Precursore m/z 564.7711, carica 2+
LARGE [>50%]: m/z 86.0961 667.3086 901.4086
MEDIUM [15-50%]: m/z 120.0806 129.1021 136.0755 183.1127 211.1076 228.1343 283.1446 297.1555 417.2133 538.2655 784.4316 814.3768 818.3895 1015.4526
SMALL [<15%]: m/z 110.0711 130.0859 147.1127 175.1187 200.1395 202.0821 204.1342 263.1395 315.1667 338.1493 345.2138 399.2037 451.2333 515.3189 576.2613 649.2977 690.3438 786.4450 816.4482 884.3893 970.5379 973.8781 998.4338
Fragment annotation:
86.0961  immonium L/I
120.0806  immonium F
175.1187  y1
200.1395  a2
202.0821  internal NS
211.1076  b2-NH3
228.1343  b2
297.1555  b3-H2O
315.1667  b3
338.1493  y2
451.2333  y3
538.2655  y4
649.2977  y5-H2O
667.3086  y5
814.3768  y6
884.3893  y7-NH3
901.4086  y7
998.4338  y8-NH3
1015.4526  y8
Best hit: LNSFESLM(diox)R (confidence 90%)
PTMs: dioxidation on M8 | Calculated mass: 1127.5281 Da | Neutral mass: 1127.528 Da | Order taken from the database: none

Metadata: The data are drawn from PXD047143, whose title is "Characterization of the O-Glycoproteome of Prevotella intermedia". This sample is of Prevotella intermedia ATCC 25611 = DSM 20706 origin. Conditions of this sample: strain: ATCC 25611. Enzymatic digestion was performed using trypsin. MS used: Orbitrap Fusion Lumos.